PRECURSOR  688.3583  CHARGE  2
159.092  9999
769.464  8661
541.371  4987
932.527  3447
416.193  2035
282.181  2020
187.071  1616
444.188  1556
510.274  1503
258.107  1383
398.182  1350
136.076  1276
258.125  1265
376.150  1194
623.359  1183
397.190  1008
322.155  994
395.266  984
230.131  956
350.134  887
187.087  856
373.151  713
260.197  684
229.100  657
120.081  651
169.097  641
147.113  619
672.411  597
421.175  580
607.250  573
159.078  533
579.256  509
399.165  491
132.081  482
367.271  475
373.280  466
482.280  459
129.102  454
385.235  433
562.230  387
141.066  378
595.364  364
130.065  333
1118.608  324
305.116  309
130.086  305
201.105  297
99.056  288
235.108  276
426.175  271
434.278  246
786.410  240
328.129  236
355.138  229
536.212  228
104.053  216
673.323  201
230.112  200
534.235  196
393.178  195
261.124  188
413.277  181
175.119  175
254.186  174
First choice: ADAWYPMPALLK (near certain, 99%)
PTMs: none
Theoretical neutral mass: 1374.7006 Da
Error: +1.1 ppm
Bonds covered: 9 of 11
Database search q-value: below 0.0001
Protein match: 4-vinyl reductase 4VR domain-containing protein (MXAN_6755, Q1CXK1)
Organism: Myxococcus xanthus
Observed mass: 1374.702 Da
Peak assignments:
159.092  9999 "imm W"
769.464  8661 "y(7)"
541.371  4987 "y(5)"
932.527  3447 "y(8)"
416.193  2035 "a(4)"
282.181  2020 "PAL internal"
187.071  1616 "b(2)"
444.188  1556 "b(4)"
510.274  1503 "PMPAL internal"
258.107  1383 "b(3)"
398.182  1350 "none"
136.076  1276 "imm Y"
258.125  1265 "AW internal"
376.150  1194 "none"
623.359  1183 "PMPALL internal"
397.190  1008 "PMPA internal"
322.155  994 "none"
395.266  984 "PALL internal"
230.131  956 "AW-CO internal"
350.134  887 "none"
187.087  856 "none"
373.151  713 "DAW internal"
260.197  684 "y(2)"
229.100  657 "PM internal"
120.081  651 "none"
169.097  641 "PA internal"
147.113  619 "y(1)"
672.411  597 "y(6)"
421.175  580 "none"
607.250  573 "b(5)"
159.078  533 "a(2)"
579.256  509 "a(5)"
399.165  491 "none"
132.081  482 "none"
367.271  475 "none"
373.280  466 "y(3)"
482.280  459 "none"
129.102  454 "y(1)-H2O"
385.235  433 "y(7)²⁺"
562.230  387 "none"
141.066  378 "none"
595.364  364 "none"
130.065  333 "none"
1118.608  324 "y(9)"
305.116  309 "none"
130.086  305 "y(1)-NH3"
201.105  297 "PM-CO internal"
99.056  288 "none"
235.108  276 "none"
426.175  271 "b(4)-H2O"
434.278  246 "none"
786.410  240 "none"
328.129  236 "none"
355.138  229 "none"
536.212  228 "DAWY internal"
104.053  216 "imm M"
673.323  201 "none"
230.112  200 "a(3)"
534.235  196 "none"
393.178  195 "none"
261.124  188 "YP internal"
413.277  181 "none"
175.119  175 "none"
254.186  174 "none"

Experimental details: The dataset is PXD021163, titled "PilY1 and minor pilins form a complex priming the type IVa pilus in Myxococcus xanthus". The specimen is from Myxococcus xanthus DK 1622. The study asks how PilY1 and four minor pilins contribute to type IVa pilus extension in Myxococcus xanthus. Label-free proteomics was used on whole-cell extracts of cells grown on CTT agar and on pull-downs of tagged PilY1.3 or PilW3 against tagged GFP controls, to find interaction partners within the pilus machine. Sample details: strain: DK1622 derivative. Protein cleavage by trypsin. Data were collected on Q Exactive.